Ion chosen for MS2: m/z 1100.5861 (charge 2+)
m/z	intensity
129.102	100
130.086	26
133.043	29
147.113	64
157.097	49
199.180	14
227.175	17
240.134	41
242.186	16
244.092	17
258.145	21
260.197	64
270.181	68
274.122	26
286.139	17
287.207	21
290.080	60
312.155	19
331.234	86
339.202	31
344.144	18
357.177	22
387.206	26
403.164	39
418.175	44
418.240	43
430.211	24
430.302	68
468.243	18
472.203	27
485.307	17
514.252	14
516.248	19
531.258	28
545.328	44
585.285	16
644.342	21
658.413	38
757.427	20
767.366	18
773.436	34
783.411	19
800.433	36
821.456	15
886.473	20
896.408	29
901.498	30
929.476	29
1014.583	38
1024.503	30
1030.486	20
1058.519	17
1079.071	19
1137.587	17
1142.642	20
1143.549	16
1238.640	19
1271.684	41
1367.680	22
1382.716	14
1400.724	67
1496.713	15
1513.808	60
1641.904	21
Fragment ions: 147.113 y1 +K, 260.197 y2 +L, 331.234 y3 +A, 430.302 y4 +V, 545.328 y5 +D, 658.413 y6 +L, 773.436 y7 +D, 901.498 y8 +Q, 1014.583 y9 +L, 1142.642 y10 +Q, 1271.684 y11 +E, 1400.724 y12 +E, 1513.808 y13 +L, 1641.904 y14 +K, 821.456 y14^2, 157.097 b1 +(carb)-L, 270.181 b2 +L, 430.211 b3 +C(cam), 800.433 b6 +EKL, 929.476 b7 +E, 1058.519 b8 +E, 130.086 y1-NH3, 1382.716 y12-H2O, 783.411 b6-NH3, 129.102 a1, 242.186 a2, 240.134 internal-EK-H2O, 244.092 internal-QD, 258.145 internal-EK, 274.122 internal-LC(cam), 286.139 internal-DVA, 290.080 internal-C(cam)E, 344.144 internal-DLD, 357.177 internal-LQD, 403.164 internal-LC(cam)E, 418.175 internal-C(cam)EK, 472.203 internal-QDLD, 531.258 internal-LC(cam)EK, 133.043 immonium C(cam)
Top candidate: (carb)-LLC(cam)EKLEEQLQDLDVALK (0.99)
Mods: carbamylation on the N-terminus and carbamidomethylation on C3
Bonds covered: 17 of 17

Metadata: Taxonomy: Homo sapiens. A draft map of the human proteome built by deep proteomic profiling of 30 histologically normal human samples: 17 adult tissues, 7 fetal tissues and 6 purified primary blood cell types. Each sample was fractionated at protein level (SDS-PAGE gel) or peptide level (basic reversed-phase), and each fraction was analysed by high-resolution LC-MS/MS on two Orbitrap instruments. The sample: clinical group: histologically normal; time: fetal; material: testis; extract: basic reversed-phase peptide fractionation; method: basic reversed-phase fractionation, LTQ Orbitrap Elite; fraction: 11. Proteins were digested with trypsin. Fragmentation was carried out by HCD.